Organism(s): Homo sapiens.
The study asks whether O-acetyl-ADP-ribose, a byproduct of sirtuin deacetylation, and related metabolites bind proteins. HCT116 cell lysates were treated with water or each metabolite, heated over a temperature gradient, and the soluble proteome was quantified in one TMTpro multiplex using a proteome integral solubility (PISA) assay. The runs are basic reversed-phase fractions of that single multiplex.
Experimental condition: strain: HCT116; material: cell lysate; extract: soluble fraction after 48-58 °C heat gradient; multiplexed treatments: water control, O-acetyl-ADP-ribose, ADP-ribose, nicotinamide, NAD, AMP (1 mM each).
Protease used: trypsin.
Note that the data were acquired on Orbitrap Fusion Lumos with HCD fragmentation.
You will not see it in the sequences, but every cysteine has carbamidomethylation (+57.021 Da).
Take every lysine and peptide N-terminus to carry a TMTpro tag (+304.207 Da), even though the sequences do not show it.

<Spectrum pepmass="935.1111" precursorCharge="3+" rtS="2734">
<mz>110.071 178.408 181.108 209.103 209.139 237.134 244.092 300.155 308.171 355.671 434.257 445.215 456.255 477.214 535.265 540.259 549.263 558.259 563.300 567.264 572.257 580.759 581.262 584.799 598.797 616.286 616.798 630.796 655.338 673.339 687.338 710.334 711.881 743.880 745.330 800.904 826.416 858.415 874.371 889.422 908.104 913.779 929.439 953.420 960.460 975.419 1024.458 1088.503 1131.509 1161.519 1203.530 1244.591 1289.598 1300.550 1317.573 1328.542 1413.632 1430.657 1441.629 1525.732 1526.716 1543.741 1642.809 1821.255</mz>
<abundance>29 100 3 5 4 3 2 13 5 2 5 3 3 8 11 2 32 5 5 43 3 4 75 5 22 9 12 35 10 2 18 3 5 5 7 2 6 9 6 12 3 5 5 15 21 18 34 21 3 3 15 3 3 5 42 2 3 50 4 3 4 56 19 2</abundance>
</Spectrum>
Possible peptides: {"EEM(ox)QDAHVILNDITEECRPPS": 0.99}
Error: -0.4 ppm; Backbone bonds with an ion: 17 of 20; Neutral mass: 2802.311 Da; Cleavage: one end was not made by the enzyme; Order not shown by the fragments: Q4-D5, P19-S21
Peak annotations:
y3: 300.155
y4: 456.255
y5: 616.286
y6: 745.330
y7: 874.371
y8: 975.419
y9: 1088.503
y10: 1203.530
y11: 1317.573
y12: 1430.657
y13: 1543.741
y14: 1642.809
b1: 434.257
b2: 563.300
b3: 710.334
b5: 953.420
b6: 1024.458
b7: 1161.519
b7++: 581.262
b8++: 630.796
b9++: 687.338
b10++: 743.880
b11++: 800.904
b12++: 858.415
y11-NH3: 1300.550
y12-NH3: 1413.632
y13-H2O: 1525.732
y13-NH3: 1526.716
b5-CH4SO: 889.422
b6-CH4SO: 960.460
b7-H2O++: 572.257
precursor-CH4SO+++: 913.779
precursor-NH3+++: 929.439
internal AH-CO: 181.108
internal AH: 209.103
internal HV-CO: 209.139
internal HV: 237.134
internal QD: 244.092
internal AHV: 308.171
H immonium: 110.071